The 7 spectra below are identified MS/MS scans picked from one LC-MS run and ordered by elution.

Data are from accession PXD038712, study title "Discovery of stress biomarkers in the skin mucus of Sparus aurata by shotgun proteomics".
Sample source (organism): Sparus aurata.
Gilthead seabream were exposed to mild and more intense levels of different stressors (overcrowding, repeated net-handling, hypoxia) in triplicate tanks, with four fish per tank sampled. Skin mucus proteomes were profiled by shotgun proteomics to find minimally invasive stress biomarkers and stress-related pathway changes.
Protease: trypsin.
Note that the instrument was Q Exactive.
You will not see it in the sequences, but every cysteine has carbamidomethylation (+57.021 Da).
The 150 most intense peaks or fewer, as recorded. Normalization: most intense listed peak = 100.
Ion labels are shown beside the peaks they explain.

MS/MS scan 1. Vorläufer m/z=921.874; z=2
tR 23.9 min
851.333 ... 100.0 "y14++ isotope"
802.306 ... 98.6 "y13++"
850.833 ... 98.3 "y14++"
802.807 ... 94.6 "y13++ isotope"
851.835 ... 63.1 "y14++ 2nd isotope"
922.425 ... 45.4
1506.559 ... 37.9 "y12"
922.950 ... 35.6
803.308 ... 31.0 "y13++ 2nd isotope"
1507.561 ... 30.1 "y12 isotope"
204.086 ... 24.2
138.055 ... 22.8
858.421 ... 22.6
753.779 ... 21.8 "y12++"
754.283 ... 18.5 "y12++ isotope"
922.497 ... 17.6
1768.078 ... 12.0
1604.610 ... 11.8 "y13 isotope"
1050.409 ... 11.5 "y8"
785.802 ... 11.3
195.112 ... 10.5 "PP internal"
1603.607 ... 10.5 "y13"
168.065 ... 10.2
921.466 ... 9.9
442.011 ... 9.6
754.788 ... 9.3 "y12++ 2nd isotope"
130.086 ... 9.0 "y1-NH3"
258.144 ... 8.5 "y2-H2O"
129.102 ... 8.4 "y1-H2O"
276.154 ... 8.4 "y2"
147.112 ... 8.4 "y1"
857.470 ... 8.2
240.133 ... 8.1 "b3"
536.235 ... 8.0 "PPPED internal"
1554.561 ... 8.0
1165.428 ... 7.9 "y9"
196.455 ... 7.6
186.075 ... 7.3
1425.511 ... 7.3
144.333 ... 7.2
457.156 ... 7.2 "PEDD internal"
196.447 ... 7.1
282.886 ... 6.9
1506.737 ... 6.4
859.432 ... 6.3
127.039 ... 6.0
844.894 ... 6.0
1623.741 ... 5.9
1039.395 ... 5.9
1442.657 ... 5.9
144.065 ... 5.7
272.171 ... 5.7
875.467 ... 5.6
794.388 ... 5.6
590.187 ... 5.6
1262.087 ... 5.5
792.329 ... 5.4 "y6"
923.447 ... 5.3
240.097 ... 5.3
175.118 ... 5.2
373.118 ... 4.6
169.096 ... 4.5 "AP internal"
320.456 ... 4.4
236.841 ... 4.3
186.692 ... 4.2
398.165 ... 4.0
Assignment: AAPPPEDDEEEEEEEK
Conf.: confident, 99%
Alternatives: nothing close
Calculated monoisotopic mass: 1841.7327 Da
Share of listed intensity explained: 65%
Bonds covered: 8 of 15
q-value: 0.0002
Precursor neutral mass: 1841.733 Da

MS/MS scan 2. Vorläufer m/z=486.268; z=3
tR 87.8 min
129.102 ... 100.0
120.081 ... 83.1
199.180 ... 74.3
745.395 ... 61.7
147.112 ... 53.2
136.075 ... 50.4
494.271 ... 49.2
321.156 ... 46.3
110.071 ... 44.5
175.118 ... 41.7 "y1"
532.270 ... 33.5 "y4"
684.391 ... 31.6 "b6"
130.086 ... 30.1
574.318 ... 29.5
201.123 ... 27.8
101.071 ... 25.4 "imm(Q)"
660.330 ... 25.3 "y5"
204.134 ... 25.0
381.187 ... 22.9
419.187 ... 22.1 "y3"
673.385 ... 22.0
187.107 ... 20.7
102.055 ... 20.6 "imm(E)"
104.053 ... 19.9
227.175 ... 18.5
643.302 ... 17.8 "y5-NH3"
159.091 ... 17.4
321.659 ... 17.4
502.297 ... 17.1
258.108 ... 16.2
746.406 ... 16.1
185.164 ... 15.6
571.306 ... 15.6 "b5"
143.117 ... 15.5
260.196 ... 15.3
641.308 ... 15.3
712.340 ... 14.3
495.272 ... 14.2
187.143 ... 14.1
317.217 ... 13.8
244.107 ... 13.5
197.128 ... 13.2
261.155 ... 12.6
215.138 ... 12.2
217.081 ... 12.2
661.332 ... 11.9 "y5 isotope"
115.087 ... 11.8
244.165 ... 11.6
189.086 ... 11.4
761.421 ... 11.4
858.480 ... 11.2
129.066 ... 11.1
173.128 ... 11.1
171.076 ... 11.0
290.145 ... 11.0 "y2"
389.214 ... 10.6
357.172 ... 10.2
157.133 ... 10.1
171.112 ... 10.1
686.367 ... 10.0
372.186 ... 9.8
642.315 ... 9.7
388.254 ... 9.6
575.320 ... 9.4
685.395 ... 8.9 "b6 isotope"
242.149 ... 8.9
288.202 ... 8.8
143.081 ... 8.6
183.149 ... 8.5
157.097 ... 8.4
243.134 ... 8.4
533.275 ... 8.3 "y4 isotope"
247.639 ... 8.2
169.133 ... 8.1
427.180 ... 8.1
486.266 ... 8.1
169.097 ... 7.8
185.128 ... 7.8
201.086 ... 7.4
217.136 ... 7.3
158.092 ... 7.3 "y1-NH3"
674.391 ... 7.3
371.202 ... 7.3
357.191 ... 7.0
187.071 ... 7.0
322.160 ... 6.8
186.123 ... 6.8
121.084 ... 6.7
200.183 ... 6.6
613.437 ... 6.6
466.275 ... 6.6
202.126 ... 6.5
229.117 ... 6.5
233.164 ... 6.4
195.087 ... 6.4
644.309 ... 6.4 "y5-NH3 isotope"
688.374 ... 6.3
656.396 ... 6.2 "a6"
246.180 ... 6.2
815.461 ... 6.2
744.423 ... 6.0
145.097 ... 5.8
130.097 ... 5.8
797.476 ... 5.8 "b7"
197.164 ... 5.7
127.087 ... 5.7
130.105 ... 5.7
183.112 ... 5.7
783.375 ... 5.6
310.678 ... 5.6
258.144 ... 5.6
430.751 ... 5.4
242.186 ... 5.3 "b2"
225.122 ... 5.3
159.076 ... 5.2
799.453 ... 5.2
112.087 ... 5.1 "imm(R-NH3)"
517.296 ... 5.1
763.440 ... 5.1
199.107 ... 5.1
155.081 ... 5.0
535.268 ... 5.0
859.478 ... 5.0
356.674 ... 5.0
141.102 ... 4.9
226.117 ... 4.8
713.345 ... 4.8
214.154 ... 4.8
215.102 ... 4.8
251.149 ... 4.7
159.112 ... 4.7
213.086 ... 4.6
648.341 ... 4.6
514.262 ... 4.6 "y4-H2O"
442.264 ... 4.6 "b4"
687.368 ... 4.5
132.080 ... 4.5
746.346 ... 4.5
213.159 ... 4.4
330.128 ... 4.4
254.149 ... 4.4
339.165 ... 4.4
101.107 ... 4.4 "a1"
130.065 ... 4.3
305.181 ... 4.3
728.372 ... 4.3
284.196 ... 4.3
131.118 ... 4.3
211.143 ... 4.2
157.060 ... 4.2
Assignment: KLEAELLQIEDR
Conf.: probable, 90%
Alternatives: nothing close
Calculated monoisotopic mass: 1455.7933 Da
Share of listed intensity explained: 16%
Bonds covered: 9 of 11
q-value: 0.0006
Precursor neutral mass: 1455.782 Da

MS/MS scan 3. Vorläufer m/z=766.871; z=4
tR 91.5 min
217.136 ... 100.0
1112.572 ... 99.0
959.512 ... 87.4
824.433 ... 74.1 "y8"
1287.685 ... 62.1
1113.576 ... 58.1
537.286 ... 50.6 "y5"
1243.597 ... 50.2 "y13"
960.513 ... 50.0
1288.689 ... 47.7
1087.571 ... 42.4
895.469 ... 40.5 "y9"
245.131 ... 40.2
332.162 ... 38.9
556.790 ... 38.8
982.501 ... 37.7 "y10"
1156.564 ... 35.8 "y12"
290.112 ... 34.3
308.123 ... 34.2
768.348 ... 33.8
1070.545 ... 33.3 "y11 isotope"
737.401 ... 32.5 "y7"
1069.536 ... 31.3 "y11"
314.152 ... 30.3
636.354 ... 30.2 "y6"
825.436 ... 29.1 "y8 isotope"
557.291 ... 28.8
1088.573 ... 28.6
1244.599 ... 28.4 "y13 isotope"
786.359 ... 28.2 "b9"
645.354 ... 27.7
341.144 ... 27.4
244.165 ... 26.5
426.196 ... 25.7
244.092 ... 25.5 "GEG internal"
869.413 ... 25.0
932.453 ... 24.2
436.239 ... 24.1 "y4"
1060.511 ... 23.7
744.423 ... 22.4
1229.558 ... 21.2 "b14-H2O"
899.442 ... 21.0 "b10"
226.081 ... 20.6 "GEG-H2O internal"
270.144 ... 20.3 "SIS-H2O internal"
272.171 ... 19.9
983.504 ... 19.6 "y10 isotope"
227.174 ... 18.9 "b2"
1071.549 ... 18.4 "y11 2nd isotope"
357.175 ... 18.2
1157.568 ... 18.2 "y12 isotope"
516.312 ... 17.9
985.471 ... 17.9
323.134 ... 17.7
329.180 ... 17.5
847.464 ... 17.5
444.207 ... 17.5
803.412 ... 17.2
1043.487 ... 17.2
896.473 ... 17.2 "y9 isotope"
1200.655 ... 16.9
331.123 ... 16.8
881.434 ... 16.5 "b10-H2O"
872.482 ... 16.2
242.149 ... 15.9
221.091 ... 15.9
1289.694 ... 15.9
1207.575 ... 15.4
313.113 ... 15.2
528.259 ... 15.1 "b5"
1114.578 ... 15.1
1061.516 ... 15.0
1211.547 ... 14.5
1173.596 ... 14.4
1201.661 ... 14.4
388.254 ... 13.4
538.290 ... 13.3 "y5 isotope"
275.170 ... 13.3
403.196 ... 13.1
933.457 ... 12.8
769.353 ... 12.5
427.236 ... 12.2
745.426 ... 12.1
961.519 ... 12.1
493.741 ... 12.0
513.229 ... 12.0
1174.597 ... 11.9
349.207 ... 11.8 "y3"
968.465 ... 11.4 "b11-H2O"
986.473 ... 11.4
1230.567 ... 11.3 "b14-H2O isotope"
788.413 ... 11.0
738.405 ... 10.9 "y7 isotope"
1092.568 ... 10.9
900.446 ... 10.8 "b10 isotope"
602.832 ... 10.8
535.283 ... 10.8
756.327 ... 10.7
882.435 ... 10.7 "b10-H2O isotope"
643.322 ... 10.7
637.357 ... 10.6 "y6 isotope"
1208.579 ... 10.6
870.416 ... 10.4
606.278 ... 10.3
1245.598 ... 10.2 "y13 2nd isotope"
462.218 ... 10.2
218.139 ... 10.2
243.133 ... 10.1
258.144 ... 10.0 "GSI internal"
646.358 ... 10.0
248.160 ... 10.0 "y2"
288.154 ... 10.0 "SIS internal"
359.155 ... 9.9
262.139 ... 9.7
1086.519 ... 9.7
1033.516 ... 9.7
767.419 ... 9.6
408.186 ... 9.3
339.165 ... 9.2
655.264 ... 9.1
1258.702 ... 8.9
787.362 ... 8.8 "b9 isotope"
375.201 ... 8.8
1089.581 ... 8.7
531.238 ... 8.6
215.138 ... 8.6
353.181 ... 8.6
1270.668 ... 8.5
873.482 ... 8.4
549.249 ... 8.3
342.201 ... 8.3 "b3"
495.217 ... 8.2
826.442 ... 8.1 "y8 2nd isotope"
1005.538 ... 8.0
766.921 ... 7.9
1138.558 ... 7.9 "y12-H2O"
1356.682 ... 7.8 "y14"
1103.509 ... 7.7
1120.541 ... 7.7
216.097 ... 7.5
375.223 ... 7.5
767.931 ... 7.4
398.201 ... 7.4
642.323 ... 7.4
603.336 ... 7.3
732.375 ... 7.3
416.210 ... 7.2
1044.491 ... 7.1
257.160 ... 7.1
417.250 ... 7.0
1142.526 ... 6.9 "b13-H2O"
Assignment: LLDGEGGGSISSSSLSSSSLSSSSASTVTSTTK
Conf.: confident, 99%
Alternatives: nothing close
Calculated monoisotopic mass: 3063.4579 Da
Share of listed intensity explained: 32%
Bonds covered: 18 of 32
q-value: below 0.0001
Precursor neutral mass: 3063.455 Da

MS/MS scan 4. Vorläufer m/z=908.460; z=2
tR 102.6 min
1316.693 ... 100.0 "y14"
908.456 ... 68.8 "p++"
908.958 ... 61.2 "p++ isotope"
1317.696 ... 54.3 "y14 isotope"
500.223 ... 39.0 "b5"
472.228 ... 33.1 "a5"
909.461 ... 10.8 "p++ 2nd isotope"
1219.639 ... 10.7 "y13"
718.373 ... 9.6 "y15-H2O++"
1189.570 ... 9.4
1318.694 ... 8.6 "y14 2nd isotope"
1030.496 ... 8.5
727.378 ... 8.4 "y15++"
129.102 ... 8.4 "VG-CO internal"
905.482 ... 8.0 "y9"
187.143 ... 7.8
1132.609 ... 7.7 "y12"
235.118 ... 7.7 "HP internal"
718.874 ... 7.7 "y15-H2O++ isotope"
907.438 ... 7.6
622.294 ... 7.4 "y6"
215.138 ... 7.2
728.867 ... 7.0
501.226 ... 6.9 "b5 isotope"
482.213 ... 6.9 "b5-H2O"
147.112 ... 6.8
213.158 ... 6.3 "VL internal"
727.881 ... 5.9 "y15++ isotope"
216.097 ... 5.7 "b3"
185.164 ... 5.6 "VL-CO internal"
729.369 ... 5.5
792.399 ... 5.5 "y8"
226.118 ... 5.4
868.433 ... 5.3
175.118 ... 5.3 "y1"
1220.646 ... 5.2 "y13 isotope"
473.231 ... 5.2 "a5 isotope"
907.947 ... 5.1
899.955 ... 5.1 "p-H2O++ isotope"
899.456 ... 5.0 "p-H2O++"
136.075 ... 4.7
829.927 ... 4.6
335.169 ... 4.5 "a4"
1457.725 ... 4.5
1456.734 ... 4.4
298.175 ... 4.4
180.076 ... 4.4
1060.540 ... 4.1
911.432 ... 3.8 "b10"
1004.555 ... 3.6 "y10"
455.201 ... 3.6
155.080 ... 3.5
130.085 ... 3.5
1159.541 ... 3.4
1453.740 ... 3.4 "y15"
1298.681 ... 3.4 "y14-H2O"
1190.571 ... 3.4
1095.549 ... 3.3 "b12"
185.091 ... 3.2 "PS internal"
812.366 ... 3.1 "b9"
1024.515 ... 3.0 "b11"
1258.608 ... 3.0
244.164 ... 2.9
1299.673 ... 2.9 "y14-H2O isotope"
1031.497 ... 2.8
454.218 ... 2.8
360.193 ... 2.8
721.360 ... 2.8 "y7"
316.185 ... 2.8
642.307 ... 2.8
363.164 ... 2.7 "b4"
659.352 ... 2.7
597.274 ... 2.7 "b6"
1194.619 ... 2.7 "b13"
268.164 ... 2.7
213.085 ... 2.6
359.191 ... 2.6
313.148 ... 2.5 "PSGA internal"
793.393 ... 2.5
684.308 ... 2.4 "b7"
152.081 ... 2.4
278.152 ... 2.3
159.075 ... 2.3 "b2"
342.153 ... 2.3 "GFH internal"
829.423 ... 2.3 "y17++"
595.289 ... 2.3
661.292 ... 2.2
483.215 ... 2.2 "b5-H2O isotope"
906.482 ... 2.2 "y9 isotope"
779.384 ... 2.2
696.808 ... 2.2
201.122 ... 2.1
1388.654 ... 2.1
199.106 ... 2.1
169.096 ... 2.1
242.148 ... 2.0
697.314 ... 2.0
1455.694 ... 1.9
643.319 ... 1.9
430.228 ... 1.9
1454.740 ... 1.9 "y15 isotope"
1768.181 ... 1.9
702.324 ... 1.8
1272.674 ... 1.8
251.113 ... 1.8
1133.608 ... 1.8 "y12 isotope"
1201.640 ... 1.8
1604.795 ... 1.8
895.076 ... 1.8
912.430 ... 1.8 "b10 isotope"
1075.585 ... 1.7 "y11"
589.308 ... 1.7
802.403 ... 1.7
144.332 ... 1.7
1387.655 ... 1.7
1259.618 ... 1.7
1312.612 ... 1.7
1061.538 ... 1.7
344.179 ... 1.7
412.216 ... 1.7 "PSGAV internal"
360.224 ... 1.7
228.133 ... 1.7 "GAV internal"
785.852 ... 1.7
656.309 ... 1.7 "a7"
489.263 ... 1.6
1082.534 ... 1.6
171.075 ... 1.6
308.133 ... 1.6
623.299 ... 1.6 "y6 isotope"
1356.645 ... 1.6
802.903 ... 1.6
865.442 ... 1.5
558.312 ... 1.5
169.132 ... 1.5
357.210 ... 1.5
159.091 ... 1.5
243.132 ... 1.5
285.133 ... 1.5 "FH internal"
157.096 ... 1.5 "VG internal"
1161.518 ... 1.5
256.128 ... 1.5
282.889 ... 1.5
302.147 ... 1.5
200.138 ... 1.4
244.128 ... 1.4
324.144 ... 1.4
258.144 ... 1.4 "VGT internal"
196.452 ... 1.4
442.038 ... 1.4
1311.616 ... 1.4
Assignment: SAGFHPSGAVLAVGTMTGR
Conf.: confident, 99%
Alternatives: nothing close
Calculated monoisotopic mass: 1814.9098 Da
Share of listed intensity explained: 70%
Bonds covered: 13 of 18
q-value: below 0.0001
Precursor neutral mass: 1814.905 Da

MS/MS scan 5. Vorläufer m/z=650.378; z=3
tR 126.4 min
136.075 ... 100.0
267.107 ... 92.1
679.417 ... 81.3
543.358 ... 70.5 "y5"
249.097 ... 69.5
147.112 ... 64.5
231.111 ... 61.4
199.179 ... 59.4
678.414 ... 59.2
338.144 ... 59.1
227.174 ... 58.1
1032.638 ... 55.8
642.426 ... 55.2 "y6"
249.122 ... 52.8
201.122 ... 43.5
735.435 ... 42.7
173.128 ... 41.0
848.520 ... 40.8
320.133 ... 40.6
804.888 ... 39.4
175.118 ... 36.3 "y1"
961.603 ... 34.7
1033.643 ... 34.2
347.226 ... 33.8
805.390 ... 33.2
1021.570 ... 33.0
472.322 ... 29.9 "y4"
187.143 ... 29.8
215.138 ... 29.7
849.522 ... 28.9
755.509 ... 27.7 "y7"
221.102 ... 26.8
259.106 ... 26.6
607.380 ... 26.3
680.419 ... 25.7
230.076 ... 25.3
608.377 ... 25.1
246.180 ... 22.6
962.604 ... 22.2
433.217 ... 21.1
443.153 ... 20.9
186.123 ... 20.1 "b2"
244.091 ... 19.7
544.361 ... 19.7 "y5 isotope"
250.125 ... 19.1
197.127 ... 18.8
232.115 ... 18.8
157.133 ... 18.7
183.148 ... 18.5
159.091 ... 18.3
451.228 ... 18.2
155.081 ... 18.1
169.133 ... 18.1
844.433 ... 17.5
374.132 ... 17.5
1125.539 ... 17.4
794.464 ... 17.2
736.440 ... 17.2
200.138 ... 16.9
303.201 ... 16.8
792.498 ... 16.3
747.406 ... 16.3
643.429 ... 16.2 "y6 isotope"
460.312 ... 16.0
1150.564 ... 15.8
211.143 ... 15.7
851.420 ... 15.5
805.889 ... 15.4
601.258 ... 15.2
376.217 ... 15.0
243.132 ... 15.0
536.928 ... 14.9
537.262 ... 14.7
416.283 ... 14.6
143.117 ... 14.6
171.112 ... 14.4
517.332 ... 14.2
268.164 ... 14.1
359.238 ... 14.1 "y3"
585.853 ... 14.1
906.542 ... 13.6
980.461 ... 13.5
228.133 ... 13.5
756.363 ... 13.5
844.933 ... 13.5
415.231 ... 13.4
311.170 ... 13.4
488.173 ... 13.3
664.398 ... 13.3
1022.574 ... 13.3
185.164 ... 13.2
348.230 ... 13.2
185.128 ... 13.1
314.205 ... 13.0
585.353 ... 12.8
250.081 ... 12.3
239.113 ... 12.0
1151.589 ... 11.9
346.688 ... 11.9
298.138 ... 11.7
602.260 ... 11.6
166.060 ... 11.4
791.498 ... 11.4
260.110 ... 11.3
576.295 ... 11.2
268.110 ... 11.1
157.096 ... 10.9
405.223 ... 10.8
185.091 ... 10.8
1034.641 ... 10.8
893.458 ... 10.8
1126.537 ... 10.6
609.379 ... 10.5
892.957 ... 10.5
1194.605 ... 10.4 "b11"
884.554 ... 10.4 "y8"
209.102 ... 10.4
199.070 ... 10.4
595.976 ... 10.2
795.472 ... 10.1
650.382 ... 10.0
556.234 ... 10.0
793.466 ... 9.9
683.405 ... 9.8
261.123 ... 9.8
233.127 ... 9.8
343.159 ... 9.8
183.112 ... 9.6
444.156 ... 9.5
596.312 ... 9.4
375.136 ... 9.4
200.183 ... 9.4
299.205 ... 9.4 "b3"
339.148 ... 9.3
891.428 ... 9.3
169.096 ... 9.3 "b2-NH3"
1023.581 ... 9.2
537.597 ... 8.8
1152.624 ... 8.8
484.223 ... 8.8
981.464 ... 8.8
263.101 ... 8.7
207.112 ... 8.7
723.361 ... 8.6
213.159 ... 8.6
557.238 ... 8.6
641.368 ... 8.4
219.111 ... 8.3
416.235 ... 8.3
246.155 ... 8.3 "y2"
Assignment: GKLPIVNNNDELVAIIAR
Conf.: probable, 90%
Alternatives: nothing close
Calculated monoisotopic mass: 1948.1106 Da
Share of listed intensity explained: 11%
Bonds covered: 10 of 17
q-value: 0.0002
Precursor neutral mass: 1948.112 Da
Apparently also in the isolation window: YPSLSLHGIEGAFAETGAK, charge 3, m/z 650.00; its peaks: 147.11 [y1], 261.12 [b2], 376.22 [y4], 576.30 [y6], 723.36 [y7], 851.42 [y9], 980.46 [y10], 1150.56 [y12]

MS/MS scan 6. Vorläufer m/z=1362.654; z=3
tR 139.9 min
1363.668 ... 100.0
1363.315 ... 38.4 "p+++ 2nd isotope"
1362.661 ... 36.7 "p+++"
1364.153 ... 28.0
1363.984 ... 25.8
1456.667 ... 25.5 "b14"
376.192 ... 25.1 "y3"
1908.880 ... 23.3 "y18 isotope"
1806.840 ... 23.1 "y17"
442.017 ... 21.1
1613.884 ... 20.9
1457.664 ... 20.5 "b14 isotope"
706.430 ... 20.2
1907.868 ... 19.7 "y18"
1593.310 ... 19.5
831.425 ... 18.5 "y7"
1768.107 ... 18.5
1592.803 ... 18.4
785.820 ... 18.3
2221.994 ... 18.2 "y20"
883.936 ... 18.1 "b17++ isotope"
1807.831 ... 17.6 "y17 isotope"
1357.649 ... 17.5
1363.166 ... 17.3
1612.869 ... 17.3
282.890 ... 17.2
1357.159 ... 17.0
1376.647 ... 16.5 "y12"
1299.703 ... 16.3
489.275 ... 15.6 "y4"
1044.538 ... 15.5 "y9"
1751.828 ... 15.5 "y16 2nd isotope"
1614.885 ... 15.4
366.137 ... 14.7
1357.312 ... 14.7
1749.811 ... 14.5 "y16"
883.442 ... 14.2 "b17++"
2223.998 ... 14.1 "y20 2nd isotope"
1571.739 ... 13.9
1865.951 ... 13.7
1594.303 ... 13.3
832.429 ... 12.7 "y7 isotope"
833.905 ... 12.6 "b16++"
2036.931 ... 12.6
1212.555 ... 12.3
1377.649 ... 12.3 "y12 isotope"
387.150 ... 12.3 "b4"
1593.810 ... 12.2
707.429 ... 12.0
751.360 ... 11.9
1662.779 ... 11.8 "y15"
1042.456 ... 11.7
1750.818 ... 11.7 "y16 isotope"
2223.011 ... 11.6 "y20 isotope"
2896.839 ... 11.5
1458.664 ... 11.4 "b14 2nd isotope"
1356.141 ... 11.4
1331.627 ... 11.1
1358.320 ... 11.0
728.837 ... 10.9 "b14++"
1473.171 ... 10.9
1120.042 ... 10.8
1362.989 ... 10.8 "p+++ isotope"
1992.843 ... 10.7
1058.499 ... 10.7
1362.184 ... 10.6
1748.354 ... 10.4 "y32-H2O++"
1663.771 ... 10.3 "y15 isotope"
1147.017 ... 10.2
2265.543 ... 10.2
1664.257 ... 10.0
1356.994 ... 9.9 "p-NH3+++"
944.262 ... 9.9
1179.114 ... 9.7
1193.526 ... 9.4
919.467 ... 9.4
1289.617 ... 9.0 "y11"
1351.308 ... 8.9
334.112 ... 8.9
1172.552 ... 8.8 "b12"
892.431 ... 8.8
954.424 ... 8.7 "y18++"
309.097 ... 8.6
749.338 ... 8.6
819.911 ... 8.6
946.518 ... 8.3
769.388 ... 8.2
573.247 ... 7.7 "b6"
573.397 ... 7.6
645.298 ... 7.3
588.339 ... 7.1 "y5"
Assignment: AADEVSAGKLDDHFPLVVWQTGSGTQSNMNVNEVISNR
Conf.: probable, 90%
Alternatives: nothing close
Calculated monoisotopic mass: 4084.9549 Da
Share of listed intensity explained: 42%
Bonds covered: 18 of 37
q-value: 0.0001
Precursor neutral mass: 4084.940 Da

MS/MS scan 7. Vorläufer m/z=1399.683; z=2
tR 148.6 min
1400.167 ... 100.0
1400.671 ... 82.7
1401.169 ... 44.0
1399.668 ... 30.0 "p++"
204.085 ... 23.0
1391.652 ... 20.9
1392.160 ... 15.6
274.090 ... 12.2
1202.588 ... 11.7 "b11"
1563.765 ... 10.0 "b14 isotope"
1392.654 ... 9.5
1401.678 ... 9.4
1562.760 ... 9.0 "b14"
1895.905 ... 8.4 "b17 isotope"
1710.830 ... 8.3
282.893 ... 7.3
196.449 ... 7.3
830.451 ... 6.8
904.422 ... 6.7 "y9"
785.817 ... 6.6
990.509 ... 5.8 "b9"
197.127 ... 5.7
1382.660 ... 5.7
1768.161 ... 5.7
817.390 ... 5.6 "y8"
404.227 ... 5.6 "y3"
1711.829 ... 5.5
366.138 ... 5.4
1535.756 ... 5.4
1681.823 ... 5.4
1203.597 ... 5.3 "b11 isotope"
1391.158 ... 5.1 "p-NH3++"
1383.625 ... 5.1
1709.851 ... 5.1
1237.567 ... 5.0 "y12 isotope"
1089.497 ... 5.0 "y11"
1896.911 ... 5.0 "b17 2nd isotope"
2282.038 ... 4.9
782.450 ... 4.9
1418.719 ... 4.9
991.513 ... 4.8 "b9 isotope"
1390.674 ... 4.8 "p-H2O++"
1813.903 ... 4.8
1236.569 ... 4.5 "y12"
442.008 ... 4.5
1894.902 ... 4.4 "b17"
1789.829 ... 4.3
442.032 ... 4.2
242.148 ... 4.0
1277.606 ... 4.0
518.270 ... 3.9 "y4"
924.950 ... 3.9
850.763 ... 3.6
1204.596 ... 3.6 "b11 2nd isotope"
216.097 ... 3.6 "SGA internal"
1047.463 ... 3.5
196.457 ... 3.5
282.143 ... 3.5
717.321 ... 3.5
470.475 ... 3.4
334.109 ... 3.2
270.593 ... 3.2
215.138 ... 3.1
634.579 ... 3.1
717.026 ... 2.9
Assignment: SGPFGQLFRPDNFVFGQSGAGNNWAK
Conf.: probable, 90%
Alternatives: nothing close
Calculated monoisotopic mass: 2797.3361 Da
Share of listed intensity explained: 23%
Bonds covered: 8 of 25
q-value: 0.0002
Precursor neutral mass: 2797.351 Da